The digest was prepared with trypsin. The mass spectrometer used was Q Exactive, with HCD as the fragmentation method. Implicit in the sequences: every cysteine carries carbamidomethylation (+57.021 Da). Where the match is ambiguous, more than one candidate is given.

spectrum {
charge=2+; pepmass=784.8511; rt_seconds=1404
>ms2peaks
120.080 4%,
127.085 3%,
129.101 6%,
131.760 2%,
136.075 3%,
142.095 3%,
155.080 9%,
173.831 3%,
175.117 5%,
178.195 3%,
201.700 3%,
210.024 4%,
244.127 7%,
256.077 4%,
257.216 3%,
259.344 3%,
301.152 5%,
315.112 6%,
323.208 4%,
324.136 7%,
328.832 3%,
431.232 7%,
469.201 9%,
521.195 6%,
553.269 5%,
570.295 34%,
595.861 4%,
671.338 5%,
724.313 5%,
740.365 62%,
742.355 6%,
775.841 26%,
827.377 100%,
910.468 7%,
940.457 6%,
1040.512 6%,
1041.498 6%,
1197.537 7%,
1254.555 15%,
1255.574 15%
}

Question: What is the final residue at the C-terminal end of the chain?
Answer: R, arginine.

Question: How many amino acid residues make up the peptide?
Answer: 14 residues in total.

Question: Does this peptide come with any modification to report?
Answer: Nope.

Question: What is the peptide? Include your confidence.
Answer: QGEGPCLPCPPNSR
Certainty: 0.99

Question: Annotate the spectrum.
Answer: 827.377 -> y(7), 570.295 -> y(5), 775.841 -> parent-H2O++, 1254.555 -> y(11), 155.080 -> GP internal, 469.201 -> b(5), 1197.537 -> y(10), 315.112 -> GPC internal, 940.457 -> y(8), 553.269 -> y(5)-NH3, 175.117 -> y(1), 127.085 -> GP-CO internal

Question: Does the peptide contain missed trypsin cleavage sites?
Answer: None were missed.

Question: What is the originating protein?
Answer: Ephrin type-B receptor 3 (EPHB3, P54753), residues 296 to 309.

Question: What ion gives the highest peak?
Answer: m/z 827.377 is labelled y(7), which refers to the last 7 residues (PCPPNSR), charge 1+.